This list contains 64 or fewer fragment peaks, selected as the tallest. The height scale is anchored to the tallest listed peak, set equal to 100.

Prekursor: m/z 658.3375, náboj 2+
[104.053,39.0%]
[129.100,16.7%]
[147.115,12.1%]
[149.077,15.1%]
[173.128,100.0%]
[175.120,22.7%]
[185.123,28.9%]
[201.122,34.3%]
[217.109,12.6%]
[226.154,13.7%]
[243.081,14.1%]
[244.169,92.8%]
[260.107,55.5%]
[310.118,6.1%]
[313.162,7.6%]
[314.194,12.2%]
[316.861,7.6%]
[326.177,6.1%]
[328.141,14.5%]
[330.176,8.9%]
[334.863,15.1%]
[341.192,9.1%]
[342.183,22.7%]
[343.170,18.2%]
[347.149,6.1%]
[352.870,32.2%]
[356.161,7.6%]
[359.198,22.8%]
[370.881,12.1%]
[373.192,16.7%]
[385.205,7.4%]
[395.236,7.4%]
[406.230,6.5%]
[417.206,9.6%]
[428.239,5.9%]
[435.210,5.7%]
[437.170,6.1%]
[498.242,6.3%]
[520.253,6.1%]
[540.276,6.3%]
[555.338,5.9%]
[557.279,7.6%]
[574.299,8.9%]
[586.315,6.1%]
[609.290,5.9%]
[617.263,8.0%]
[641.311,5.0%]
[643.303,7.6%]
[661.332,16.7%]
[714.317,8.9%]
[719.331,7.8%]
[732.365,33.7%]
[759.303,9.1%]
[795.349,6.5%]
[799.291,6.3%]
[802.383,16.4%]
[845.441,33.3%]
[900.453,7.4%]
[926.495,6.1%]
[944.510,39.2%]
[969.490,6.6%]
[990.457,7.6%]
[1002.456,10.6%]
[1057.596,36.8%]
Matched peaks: y1-H2O 129.100, y1 147.115, a2 173.128, b2 201.122, y2-H2O 226.154, y2 244.169, y3 359.198, y5 586.315, y7 802.383, y9 1002.456
Candidate: SLIAESELNDPK
Probability: 99%
Also possible: -
Taxon: Corynebacterium glutamicum; Precursor neutral mass: 1314.660 Da; Order taken from the database: S1-L2, A4-E5, S6-E7, L8-N9

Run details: The sample was prepared from Corynebacterium glutamicum ATCC 13032. The study examines how the soil bacterium Corynebacterium glutamicum adjusts its proteome to iron limitation during growth in glucose minimal medium. Wild-type cells were grown with regular (36 µM) or low (1 µM) iron in biological triplicates, with technical replicates, and harvested in late exponential phase. They were analysed by shotgun nanoLC-MS/MS and SWATH-MS quantification. Experimental condition: strain: ATCC 13032; genotype: wild type; material: cells; medium: glucose minimal medium; time: late exponential phase; treatment: regular iron; dose: 36 µM iron. Proteolysis: trypsin. Note that the instrument was TripleTOF 6600.